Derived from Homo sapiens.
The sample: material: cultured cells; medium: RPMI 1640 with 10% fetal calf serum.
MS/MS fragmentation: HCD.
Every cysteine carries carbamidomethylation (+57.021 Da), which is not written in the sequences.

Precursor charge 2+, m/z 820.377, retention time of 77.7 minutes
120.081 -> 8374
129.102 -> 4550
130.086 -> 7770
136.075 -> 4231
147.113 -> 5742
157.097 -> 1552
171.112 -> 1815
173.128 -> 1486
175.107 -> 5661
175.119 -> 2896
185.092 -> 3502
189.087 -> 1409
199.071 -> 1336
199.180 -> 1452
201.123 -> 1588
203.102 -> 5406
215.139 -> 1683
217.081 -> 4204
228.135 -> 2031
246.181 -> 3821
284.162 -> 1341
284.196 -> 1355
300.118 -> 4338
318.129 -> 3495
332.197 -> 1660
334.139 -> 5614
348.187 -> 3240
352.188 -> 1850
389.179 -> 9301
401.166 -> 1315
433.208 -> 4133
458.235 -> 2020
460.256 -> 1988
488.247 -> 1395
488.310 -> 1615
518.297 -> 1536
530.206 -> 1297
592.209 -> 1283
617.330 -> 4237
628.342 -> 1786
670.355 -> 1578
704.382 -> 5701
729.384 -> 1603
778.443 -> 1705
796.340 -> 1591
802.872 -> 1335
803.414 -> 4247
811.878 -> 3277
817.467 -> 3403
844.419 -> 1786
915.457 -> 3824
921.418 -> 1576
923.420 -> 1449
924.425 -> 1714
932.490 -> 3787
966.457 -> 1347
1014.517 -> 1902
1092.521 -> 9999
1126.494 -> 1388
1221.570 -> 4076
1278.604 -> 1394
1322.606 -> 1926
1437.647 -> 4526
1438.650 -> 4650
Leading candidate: TTDTECDLTDEIVK - confident, 99%
Share of listed intensity explained: 52%; Cleavages seen: 10 of 13; Taxon: Homo sapiens; Measured neutral mass: 1638.739 Da; Order not shown by the fragments: T9-D10, E11-I12
Matched peaks: 129.102 y1-H2O, 130.086 y1-NH3, 147.113 y1, 175.107 a2, 185.092 b2-H2O, 189.087 int TD-CO, 199.071 int TD-H2O, 203.102 b2, 215.139 int LT, 217.081 int TD, 246.181 y2, 300.118 b3-H2O, 318.129 b3, 401.166 b4-H2O, 458.235 y8-NH3 2+, 488.310 y4, 530.206 b5-H2O, 704.382 y6, 817.467 y7, 915.457 y8-NH3, 932.490 y8, 1092.521 y9, 1221.570 y10, 1322.606 y11, 1437.647 y12, 1438.650 y12 isotope